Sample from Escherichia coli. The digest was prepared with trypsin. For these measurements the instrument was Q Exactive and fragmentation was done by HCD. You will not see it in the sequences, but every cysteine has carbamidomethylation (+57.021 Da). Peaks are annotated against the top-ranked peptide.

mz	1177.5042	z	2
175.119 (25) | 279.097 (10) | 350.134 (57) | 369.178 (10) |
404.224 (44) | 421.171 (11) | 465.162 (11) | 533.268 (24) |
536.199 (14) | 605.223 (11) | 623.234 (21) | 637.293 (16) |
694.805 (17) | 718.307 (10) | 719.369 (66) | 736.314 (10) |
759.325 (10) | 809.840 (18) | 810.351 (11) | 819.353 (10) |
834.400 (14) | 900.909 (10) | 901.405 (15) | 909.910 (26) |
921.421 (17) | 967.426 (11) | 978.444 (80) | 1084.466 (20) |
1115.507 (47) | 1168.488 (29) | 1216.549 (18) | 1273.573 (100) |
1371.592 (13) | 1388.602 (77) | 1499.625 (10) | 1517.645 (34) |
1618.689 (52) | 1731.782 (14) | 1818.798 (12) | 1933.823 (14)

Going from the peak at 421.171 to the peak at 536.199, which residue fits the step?
A residue mass of 115.027, that of aspartate (D), matches the observed gap of 115.028.

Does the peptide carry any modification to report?
Yes. The peptide carries the following: deamidation on N10.

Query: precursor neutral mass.
2352.994 Da, which is the difference m/z − 1.00728 multiplied by 2.

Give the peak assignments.
175.119 y1; 279.097 internal DY; 350.134 b3; 404.224 y4; 421.171 b4; 465.162 internal DYAD; 533.268 y5; 536.199 b5; 605.223 b6-H2O; 623.234 b6; 637.293 y13^2; 694.805 y14^2; 718.307 b7-H2O; 719.369 y7; 736.314 b7; 759.325 y15^2; 809.840 y16^2; 819.353 b8-H2O; 834.400 y8; 900.909 y18-H2O^2; 901.405 y18-NH3^2; 909.910 y18^2; 921.421 y9; 967.426 y19^2; 978.444 y10; 1084.466 y21^2; 1115.507 y11; 1168.488 parent-H2O^2; 1216.549 y12; 1273.573 y13; 1371.592 y14-NH3; 1388.602 y14; 1499.625 y15-H2O; 1517.645 y15; 1618.689 y16; 1731.782 y17; 1818.798 y18; 1933.823 y19

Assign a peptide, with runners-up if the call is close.
ADYADSLTEN[Deamidated]GTHGSDSVESAAR
Estimated confidence: firm
Alternative assignments: none in contention

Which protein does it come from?
Nucleoside diphosphate kinase (ndk, P0A764), residues 105 to 127.

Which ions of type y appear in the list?
y1, y4, y5, y7, y8, y9, y10, y11, y12, y13, y14, y15, y16, y17, y18, y19 and y21.

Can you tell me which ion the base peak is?
m/z 1273.573: y13, the last 13 residues (GTHGSDSVESAAR), charge 1+.